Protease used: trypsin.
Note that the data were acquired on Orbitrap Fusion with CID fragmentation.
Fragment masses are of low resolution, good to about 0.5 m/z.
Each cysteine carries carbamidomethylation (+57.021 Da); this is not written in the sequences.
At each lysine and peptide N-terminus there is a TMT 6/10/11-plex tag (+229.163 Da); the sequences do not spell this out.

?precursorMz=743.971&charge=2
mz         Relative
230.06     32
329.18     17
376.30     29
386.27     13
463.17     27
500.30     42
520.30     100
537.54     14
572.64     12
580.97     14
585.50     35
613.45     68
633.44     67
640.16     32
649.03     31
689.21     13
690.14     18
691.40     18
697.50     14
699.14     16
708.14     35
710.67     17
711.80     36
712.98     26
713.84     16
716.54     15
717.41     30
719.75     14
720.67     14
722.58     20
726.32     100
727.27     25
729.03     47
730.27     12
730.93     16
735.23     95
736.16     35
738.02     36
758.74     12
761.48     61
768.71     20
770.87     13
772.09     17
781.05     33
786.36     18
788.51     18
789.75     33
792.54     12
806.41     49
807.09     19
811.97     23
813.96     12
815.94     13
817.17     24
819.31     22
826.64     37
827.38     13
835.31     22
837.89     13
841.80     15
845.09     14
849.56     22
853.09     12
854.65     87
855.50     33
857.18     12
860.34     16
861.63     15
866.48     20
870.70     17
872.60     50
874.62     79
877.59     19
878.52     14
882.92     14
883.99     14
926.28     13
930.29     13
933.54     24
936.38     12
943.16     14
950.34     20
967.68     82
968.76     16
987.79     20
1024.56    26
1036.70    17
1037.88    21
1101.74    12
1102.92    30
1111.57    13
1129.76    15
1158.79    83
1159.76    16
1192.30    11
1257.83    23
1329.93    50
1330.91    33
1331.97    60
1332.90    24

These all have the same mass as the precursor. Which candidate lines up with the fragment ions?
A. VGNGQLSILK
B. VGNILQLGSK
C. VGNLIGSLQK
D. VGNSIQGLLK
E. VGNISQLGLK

Option B.

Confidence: confident, 99%
Fragment ions:
y3: 520.30
prec-H2O++: 735.23
b6: 854.65
y9: 1158.79
b7: 967.68
y6: 874.62
b4: 613.45
y4: 633.44
y5: 761.48
b3: 500.30
b6 13C: 855.50
y1: 376.30
y7: 987.79
b1: 329.18
b7 13C: 968.76
y9 13C: 1159.76
b2: 386.27
y8: 1101.74